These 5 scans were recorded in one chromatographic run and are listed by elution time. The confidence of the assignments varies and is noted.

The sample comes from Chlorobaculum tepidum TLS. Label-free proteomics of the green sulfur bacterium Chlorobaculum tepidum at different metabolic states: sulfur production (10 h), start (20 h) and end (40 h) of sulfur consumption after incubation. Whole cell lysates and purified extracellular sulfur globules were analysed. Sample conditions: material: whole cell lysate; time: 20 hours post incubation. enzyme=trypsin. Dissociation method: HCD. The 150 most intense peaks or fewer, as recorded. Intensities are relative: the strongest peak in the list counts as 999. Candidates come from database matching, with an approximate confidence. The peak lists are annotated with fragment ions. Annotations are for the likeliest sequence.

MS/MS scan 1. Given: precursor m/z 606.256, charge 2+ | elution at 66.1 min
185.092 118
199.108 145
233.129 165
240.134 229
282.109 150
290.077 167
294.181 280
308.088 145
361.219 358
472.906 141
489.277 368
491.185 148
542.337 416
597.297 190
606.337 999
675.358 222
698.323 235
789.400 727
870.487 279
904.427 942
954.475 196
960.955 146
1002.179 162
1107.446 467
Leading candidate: none found

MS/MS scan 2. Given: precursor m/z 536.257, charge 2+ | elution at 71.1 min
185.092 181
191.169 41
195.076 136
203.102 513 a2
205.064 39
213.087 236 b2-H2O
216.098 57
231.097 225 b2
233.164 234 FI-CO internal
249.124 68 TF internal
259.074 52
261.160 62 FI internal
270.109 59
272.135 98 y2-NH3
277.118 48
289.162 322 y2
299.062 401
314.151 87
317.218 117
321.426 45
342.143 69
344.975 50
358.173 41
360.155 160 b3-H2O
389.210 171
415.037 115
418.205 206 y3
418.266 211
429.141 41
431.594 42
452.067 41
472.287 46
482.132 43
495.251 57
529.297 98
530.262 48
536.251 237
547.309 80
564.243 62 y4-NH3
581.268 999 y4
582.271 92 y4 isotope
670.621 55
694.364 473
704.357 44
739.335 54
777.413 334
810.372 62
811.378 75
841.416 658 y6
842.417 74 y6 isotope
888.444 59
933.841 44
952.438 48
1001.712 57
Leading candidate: ETFIYENR
Confidence in the match: 90%
Matched intensity: 50%

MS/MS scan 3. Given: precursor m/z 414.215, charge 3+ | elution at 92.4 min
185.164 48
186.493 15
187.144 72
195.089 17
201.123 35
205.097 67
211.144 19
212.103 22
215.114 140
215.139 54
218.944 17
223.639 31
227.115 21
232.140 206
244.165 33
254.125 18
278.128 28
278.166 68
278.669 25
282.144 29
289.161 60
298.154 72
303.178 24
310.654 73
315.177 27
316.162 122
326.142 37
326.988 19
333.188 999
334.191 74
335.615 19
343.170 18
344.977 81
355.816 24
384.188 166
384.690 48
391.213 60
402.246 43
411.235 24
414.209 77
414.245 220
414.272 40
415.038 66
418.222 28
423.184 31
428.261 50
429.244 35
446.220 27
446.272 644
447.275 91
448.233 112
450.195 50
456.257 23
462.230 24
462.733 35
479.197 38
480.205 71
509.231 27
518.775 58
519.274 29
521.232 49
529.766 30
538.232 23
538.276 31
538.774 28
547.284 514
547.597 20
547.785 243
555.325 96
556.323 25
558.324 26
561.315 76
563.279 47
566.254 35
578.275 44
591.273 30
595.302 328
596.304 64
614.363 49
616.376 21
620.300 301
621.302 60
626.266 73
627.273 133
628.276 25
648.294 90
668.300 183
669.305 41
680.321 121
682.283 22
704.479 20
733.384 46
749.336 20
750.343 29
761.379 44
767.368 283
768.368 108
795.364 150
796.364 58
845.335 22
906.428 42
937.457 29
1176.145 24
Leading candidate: unassigned

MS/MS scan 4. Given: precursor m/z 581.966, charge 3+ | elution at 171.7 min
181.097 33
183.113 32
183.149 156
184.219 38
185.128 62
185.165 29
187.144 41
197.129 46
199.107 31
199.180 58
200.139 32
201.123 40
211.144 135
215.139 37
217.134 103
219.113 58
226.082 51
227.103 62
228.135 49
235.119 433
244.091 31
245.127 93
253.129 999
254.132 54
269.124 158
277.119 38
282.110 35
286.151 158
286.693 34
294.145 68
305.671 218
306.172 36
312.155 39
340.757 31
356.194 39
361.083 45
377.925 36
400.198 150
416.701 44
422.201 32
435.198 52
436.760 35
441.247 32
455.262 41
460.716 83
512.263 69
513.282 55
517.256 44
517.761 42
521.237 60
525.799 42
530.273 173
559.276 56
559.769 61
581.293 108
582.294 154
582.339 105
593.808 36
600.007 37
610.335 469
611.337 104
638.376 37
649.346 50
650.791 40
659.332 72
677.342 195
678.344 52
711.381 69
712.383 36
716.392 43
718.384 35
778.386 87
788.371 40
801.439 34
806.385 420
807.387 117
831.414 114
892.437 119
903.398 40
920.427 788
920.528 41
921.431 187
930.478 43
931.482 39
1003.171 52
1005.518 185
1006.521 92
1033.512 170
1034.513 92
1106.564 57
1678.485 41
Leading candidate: no confident match

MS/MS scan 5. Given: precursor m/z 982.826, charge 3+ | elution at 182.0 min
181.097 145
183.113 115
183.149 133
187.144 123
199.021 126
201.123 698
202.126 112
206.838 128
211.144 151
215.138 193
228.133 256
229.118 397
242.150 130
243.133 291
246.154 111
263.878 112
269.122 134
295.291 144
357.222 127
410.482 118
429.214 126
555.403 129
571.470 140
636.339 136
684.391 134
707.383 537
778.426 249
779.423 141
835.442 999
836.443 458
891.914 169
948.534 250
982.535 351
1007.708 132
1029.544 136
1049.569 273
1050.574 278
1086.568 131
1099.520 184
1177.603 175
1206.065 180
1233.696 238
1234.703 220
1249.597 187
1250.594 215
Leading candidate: unidentified